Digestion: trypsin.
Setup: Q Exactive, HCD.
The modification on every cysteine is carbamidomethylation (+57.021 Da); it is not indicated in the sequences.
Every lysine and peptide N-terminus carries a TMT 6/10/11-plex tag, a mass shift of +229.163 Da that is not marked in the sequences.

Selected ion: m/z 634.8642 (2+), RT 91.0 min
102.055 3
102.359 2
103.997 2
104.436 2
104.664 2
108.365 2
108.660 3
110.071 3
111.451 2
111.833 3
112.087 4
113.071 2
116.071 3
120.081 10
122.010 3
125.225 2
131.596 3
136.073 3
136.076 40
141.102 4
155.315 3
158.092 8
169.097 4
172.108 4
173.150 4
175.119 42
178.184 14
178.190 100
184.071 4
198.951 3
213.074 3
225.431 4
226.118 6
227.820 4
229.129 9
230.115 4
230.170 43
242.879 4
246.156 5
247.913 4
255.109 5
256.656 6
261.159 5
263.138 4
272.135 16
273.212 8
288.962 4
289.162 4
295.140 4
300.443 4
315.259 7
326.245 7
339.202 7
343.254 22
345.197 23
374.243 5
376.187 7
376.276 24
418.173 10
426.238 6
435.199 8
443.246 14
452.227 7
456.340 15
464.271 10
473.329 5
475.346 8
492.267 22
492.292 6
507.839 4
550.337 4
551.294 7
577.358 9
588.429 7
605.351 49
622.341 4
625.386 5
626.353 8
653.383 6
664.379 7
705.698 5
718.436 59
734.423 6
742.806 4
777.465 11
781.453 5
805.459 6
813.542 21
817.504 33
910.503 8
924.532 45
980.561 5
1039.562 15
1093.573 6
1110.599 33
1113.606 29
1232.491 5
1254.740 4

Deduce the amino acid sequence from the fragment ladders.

A precursor at m/z 634.8642 with charge 2+ means a neutral mass of 1267.714 Da.

y ladder, starting at 19.018 for water plus a proton, read from the C-terminus:
y1 175.119: +156.101 = R
y2 289.162: +114.043 = N
y3 452.227: +163.065 = Y
y4 551.294: +99.067 = V
y5 664.379: +113.085 = L/I
y6 777.465: +113.086 = L/I
y7 924.532: +147.067 = F
Last y -> MH+ (whole peptide): 344.19 = D with the terminal +229.16

Beginning at a proton (1.007), read the b ions from the N-terminus:
b1 345.197: +344.190 = D with the terminal +229.16
b2 492.267: +147.070 = F
b3 605.351: +113.084 = L/I
b4 718.436: +113.085 = L/I
b5 817.504: +99.068 = V
b6 980.561: +163.057 = Y
Spacing between the final b ion and MH+ minus water: 270.15 = a gap consistent with N + R

The match is DFLLVYNR (calculated mass 1267.713 Da). Telling L from I takes more than these masses.

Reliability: 0.99
Fragment annotation: 112.087 is imm. R-NH3 | 120.081 is imm. F | 136.076 is imm. Y | 158.092 is y1-NH3 | 175.119 is y1 | 230.170 is intact tag | 261.159 is internal FL | 263.138 is internal VY | 272.135 is y2-NH3 | 289.162 is y2 | 326.245 is internal LLV | 345.197 is b1 | 374.243 is internal FLL | 435.199 is y3-NH3 | 452.227 is y3 | 464.271 is a2 | 492.267 is b2 | 551.294 is y4 | 577.358 is a3 | 605.351 is b3 | 626.353 is p-NH3++ | 664.379 is y5 | 718.436 is b4 | 777.465 is y6 | 817.504 is b5 | 924.532 is y7 | 980.561 is b6